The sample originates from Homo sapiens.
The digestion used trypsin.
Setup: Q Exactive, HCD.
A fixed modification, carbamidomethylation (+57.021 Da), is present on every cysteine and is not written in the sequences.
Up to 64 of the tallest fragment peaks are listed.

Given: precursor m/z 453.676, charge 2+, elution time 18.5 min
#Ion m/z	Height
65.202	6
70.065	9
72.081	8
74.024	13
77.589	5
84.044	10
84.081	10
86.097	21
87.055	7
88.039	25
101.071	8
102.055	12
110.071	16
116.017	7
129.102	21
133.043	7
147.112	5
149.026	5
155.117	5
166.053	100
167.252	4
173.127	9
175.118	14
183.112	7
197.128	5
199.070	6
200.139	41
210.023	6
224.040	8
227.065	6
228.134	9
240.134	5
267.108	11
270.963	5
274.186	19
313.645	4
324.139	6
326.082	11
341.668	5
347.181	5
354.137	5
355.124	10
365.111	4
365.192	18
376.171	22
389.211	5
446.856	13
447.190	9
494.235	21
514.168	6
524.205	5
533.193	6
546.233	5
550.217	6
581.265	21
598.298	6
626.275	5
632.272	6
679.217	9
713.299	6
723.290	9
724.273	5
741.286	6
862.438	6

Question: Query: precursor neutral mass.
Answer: Subtract 1.00728 from the m/z and multiply the result by 2: 905.337 Da.

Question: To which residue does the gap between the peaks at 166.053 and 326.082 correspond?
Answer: Difference 160.029, in line with cysteine (C) with carbamidomethylation (residue mass 160.031).

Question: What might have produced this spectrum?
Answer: NIHESCM(ox) (confidence 98%)

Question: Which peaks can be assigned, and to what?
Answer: imm(E-H2O) = 84.044 | imm(L/I) = 86.097 | a1 = 87.055 | imm(E) = 102.055 | imm(H) = 110.071 | imm(C(cam)) = 133.043 | y1 = 166.053 | a2 = 200.139 | b2 = 228.134 | HE internal = 267.108 | y2 = 326.082 | b3-H2O = 347.181 | HES internal = 354.137 | b3 = 365.192 | b4 = 494.235 | HESC internal = 514.168 | b5 = 581.265 | y5 = 679.217 | b6-H2O = 723.290 | b6-NH3 = 724.273